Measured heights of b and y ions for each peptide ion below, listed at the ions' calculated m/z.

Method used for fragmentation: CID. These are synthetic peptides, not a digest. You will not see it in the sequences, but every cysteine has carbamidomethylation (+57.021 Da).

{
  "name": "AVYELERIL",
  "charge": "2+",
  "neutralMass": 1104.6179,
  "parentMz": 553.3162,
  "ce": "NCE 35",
  "masses": [171.1128,245.1860,334.1761,401.2871,431.2269,463.2187,468.2635,487.7689,517.7977,530.3297,576.3028,643.4138,705.3454,772.4564,861.4465,935.5197,974.5306],
  "heights": [5,17,8,26,93,27,100,70,3,58,22,33,17,20,73,37,72],
  "assignment": ["b2","y2","b3","y3","b7++","b4","y7++","b8++","y8++","y4","b5","y5","b6","y6","b7","y7","b8"]
}

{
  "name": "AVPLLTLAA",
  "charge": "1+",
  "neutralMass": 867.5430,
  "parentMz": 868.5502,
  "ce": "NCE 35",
  "masses": [494.3337,595.3813,698.4447,708.4655,779.5026],
  "heights": [5,9,25,51,100],
  "assignment": ["b5","b6","y7","b7","b8"]
}

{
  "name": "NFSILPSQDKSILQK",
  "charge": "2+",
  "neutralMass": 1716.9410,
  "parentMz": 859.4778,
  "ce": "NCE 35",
  "masses": [262.1186,275.1714,349.1506,388.2554,416.2504,462.2347,501.3395,523.7957,565.7957,572.3220,575.3188,588.3715,609.3117,628.8641,665.8537,672.3715,685.4061,716.4665,728.9221,759.4036,786.4250,802.4564,831.4935,887.4622,959.5520,1002.4891,1046.5841,1130.5841,1143.6368,1217.6161,1256.7208,1330.7002,1369.8049,1443.7842,1456.8369,1571.8428],
  "heights": [2,2,5,5,1,3,1,1,2,7,6,4,2,9,3,4,4,11,8,4,7,5,17,2,2,3,6,1,100,1,22,8,3,8,2,3],
  "assignment": ["b2","y2","b3","y3","y7++","b4","y4","y9++","b10++","y10++","b5","y5","b11++","y11++","b12++","b6","y12++","y6","y13++","b7","b14++","y14++","y7","b8","y8","b9","y9","b10","y10","b11","y11","b12","y12","b13","y13","b14"]
}

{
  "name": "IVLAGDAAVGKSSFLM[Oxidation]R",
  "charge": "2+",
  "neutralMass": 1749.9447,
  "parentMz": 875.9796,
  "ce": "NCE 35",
  "masses": [322.1544,326.2438,397.2809,435.2384,454.3024,471.2473,498.2979,556.3000,569.3293,582.3068,591.8186,640.3665,649.3321,669.3389,677.8428,711.4036,713.3614,756.3709,769.9034,810.4720,819.4376,867.4935,884.4658,941.4873,995.5884,1040.5558,1082.6205,1111.5929,1169.6525,1182.6300,1297.6569,1316.7208,1354.6783,1425.7155,1538.7996,1576.8403],
  "heights": [3,7,5,7,9,5,3,2,16,10,21,19,3,24,12,31,24,48,72,22,17,67,9,100,7,57,9,29,5,53,12,3,17,9,7,3],
  "assignment": ["y2","b3","b4","y3","b5","y8++","b11++","y10++","b6","y4","y11++","b7","y12++","y5","y13++","b8","y14++","y6","y15++","b9","y16++","b10","y7","y8","b11","y9","b12","y10","b13","y11","y12","b14","y13","y14","y15","b16"]
}

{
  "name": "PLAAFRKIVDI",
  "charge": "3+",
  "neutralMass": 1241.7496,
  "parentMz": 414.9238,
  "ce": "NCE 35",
  "masses": [132.1019,211.1441,247.1288,282.1812,328.6976,346.1973,353.2183,392.7451,445.7766,449.2871,481.2951,498.8213,516.8137,556.3348,573.3557,587.3763],
  "heights": [4,15,10,5,6,2,2,3,2,11,5,17,100,31,60,1],
  "assignment": ["y1","b2","y2","b3","b6++","y3","b4","b7++","y7++","b8++","y8++","b9++","y9++","b10++","y10++","y5"]
}